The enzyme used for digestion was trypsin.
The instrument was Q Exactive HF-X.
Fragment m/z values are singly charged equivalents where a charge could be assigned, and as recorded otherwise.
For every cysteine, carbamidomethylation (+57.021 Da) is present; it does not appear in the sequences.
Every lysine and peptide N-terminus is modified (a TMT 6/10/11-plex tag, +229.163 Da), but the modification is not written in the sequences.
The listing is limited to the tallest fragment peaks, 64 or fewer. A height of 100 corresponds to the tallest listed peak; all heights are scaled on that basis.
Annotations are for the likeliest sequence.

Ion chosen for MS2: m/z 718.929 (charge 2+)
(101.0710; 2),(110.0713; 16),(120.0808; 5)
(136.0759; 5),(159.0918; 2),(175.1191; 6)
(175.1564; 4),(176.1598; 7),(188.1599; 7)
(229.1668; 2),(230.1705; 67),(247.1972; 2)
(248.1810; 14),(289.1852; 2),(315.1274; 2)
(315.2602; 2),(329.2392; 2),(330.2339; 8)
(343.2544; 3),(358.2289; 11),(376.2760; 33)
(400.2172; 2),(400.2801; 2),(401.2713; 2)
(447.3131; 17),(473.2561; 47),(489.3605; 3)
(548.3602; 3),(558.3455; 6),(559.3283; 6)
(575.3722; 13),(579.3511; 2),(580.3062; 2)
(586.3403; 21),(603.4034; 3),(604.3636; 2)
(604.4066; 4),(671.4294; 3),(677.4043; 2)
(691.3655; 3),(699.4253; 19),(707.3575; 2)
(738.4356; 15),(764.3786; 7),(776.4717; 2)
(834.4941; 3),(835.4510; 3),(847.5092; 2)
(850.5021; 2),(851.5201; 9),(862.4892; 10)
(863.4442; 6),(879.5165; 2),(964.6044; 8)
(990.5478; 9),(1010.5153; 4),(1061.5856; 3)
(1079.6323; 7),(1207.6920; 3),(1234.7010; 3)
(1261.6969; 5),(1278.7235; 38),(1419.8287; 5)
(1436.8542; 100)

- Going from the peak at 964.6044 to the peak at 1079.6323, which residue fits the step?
  The residue matching the gap of 115.0279 is aspartate (D), residue mass 115.0269.

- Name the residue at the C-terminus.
  Lysine, symbol K.

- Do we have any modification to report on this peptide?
  No, there is none to report.

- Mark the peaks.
  imm(Q) 101.0710, imm(Y) 136.0759, whole tag 230.1705, a1 330.2339, b1 358.2289, y1 376.2760, y2 447.3131, b2 473.2561, a3 558.3455, y3 575.3722, b3 586.3403, a4 671.4294, b4 699.4253, y4 738.4356, y5-NH3 834.4941, y5 851.5201, b5 862.4892, y6 964.6044, b6 990.5478, b7 1061.5856, y7 1079.6323, parent 1436.8542

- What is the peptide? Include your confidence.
  QDILYQAK [near certain]